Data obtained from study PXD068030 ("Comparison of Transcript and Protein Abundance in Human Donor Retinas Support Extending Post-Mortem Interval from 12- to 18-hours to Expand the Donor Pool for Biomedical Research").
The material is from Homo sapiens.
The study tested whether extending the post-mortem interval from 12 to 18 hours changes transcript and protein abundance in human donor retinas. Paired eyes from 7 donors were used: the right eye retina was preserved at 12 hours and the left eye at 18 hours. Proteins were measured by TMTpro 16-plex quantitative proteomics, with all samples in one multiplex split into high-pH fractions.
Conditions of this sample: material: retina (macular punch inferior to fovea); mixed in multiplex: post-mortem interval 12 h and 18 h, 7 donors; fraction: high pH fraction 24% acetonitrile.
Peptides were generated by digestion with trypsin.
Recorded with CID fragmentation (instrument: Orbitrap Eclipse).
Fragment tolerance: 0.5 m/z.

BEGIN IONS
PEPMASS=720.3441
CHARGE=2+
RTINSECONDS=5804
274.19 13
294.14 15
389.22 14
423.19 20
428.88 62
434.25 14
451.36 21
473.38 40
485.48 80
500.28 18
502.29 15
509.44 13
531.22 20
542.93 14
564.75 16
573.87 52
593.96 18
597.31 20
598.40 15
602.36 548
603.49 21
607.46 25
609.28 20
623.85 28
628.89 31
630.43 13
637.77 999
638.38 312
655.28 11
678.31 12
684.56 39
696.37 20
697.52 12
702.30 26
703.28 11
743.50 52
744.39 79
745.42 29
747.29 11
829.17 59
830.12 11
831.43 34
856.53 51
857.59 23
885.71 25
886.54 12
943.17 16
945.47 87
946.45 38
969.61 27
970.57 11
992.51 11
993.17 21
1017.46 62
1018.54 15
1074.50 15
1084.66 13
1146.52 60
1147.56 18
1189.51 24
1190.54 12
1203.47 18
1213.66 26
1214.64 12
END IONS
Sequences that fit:
- [TMTpro]-EYFSWEGAF: 0.90
PTMs: a TMTpro tag on the N-terminus
Share of listed intensity explained: 10%
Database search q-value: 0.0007
Order not fixed by the main ion series: E1-Y2, G7-F9
Fragment assignments: 744.39 [b3], 1017.46 [b5], 1146.52 [b6], 831.43 [b4], 745.42 [b3+i], 609.28 [y5], 423.19 [y4], 597.31 [b2], 1147.56 [b6+i], 1018.54 [b5+i]